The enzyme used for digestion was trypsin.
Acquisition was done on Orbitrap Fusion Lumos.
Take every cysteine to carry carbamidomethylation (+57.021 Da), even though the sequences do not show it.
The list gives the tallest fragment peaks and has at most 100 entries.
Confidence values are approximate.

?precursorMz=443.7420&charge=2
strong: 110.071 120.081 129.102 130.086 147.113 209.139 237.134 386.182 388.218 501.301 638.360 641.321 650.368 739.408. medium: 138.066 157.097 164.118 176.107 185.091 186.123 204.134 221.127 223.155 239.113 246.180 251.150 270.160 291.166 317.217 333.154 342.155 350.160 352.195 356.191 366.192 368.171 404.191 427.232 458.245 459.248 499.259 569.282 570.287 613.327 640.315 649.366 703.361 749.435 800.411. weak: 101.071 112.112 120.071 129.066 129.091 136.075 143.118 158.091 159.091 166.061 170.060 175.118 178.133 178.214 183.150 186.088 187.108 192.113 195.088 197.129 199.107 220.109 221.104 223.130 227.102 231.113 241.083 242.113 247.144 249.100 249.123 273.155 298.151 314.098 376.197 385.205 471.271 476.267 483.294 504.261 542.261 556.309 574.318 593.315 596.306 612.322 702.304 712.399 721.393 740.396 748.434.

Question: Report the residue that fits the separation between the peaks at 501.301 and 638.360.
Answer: Subtraction gives 137.059, which matches the residue mass of histidine (H) (137.059).

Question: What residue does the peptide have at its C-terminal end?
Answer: That is lysine (K).

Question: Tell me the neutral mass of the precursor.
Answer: Evaluating 2 × (m/z − 1.00728) gives 885.469 Da.

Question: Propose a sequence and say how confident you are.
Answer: FTHIPSGK
Probability: 99%

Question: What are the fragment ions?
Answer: 110.071 = Imm-H; 120.081 = Imm-F; 129.102 = y1-H2O+; 130.086 = y1-NH3+; 147.113 = y1+; 157.097 = int. PS-CO; 185.091 = int. PS; 186.123 = y2-H2O+; 187.108 = y2-NH3+; 204.134 = y2+; 221.104 = int. TH-H2O; 221.127 = a2+; 223.155 = int. HI-CO; 231.113 = b2-H2O+; 239.113 = int. TH; 242.113 = int. PSG; 249.123 = b2+; 251.150 = int. HI; 273.155 = y3-H2O+; 291.166 = y3+; 352.195 = int. THI; 368.171 = b3-H2O+; 386.182 = b3+; 388.218 = y4+; 483.294 = y5-H2O+; 501.301 = y5+; 638.360 = y6+; 721.393 = y7-H2O+; 739.408 = y7+

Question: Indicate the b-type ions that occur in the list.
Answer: b2 and b3.